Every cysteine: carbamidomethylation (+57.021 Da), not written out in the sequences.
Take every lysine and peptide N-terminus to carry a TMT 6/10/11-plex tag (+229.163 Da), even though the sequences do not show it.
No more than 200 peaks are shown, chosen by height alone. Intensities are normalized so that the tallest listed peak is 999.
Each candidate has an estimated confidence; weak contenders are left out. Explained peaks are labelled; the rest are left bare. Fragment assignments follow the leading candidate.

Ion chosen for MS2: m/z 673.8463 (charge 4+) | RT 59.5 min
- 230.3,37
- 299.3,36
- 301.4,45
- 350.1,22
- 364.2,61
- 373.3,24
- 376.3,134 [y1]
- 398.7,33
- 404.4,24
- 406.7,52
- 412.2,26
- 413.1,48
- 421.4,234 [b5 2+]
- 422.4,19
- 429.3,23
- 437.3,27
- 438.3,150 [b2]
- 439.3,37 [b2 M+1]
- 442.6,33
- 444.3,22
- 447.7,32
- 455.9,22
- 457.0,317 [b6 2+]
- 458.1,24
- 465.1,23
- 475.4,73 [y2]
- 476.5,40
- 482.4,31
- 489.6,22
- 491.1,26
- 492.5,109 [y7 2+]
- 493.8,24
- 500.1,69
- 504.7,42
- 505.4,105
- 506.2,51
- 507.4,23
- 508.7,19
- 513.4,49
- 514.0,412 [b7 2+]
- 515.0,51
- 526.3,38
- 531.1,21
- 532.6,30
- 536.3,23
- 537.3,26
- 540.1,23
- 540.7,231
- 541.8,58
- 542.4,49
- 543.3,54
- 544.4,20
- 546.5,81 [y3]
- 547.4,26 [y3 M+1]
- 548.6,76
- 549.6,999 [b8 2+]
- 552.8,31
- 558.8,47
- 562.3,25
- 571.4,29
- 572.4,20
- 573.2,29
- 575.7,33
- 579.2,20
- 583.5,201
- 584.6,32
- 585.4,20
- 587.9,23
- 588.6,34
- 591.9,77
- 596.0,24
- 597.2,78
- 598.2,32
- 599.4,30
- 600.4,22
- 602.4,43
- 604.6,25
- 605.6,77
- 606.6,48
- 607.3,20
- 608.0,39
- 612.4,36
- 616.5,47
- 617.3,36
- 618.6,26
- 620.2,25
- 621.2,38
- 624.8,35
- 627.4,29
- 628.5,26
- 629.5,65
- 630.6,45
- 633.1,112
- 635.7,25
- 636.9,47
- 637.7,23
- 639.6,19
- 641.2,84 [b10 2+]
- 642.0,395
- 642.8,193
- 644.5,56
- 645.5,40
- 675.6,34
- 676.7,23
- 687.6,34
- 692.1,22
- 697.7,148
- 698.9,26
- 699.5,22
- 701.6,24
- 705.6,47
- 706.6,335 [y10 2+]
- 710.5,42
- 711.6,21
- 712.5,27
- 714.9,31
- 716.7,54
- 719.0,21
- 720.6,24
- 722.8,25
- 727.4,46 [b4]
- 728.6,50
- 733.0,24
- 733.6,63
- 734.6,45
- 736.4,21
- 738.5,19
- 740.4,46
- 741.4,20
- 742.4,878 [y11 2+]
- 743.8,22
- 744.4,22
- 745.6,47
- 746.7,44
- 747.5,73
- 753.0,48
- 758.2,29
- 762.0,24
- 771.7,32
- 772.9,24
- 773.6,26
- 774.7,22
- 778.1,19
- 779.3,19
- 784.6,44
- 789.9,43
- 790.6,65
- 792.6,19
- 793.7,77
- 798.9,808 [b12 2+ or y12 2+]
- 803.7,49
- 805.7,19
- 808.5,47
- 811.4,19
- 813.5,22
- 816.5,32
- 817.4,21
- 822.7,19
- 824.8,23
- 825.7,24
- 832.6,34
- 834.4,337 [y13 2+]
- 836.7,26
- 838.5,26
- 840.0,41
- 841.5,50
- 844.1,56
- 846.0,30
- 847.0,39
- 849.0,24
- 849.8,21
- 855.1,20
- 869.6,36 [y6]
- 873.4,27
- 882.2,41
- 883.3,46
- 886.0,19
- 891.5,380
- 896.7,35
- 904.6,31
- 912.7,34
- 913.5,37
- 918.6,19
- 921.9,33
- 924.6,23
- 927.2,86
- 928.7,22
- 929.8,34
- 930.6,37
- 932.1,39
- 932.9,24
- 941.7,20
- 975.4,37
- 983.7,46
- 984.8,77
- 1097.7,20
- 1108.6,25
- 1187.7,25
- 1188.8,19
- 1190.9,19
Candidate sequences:
1. AHCENANALAEWLNGHEAVK (confidence 0.99)
PTMs: only the fixed ones
Mass error: -1.2 ppm
Intensity explained: 40%
Bond coverage: 13 of 19
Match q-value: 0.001
Organism: Pelagomonas calceolata

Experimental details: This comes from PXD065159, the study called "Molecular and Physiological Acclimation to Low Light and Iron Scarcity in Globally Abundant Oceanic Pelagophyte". The sample analysed here came from Pelagomonas calceolata. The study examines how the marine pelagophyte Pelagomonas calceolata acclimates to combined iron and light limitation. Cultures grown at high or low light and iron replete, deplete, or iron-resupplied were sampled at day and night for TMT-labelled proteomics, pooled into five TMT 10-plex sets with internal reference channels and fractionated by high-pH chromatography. Protein digestion was performed with trypsin. The spectra come from LTQ Orbitrap Velos, and fragmentation was by CID. Fragments were measured at unit resolution, so match them within 0.5 m/z.